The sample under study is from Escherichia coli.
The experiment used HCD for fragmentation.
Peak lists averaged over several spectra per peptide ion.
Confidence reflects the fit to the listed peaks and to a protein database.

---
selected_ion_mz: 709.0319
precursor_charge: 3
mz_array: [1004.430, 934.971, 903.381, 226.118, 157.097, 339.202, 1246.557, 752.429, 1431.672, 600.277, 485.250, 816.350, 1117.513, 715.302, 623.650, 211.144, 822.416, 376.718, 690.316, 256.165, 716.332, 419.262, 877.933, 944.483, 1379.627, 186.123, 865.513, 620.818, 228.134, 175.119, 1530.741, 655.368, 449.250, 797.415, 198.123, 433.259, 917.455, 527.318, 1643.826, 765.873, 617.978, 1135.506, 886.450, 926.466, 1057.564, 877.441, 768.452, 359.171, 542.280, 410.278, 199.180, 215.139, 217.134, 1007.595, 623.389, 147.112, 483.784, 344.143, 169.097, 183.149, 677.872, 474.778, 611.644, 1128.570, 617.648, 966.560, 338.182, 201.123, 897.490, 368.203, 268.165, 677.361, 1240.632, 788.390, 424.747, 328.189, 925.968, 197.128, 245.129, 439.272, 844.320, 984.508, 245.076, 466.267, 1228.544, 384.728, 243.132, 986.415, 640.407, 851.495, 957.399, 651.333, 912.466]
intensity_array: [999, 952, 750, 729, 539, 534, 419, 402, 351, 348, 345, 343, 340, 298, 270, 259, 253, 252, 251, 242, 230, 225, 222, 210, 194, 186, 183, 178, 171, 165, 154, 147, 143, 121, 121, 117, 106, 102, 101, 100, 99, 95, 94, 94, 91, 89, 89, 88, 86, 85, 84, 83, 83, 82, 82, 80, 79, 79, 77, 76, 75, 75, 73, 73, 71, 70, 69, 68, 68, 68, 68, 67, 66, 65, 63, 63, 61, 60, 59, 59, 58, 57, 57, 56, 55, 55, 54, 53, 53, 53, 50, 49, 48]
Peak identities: 175.119 (y(1)+ +R) | 338.182 (y(2)+ +Y) | 485.250 (y(3)+ +F) | 243.132 (y(3)++) | 600.277 (y(4)+ +D) | 715.302 (y(5)+ +D) | 816.350 (y(6)+ +T) | 903.381 (y(7)+ +S) | 1004.430 (y(8)+ +T) | 1117.513 (y(9)+ +I) | 1246.557 (y(10)+ +E) | 157.097 (b(2)+ +GV) | 256.165 (b(3)+ +V) | 655.368 (b(12)++) | 986.415 (y(8)-H2O+) | 1228.544 (y(10)-H2O+) | 877.933 (y(14)-H2O++) | 926.466 (y(15)-H2O++) | 339.202 (internal PQL) | 527.318 (internal QLVK(cm))
Sequences that fit:
1) GVVPQLVK(cm)EITSTDDFYR, 0.99
Calculated monoisotopic mass: 2124.0739 Da | From protein: Pyruvate kinase I (pykF, P0AD61) | Protein positions: 414-431 | Taxon: Escherichia coli | Order not shown by the fragments: G1-V2, P4-K8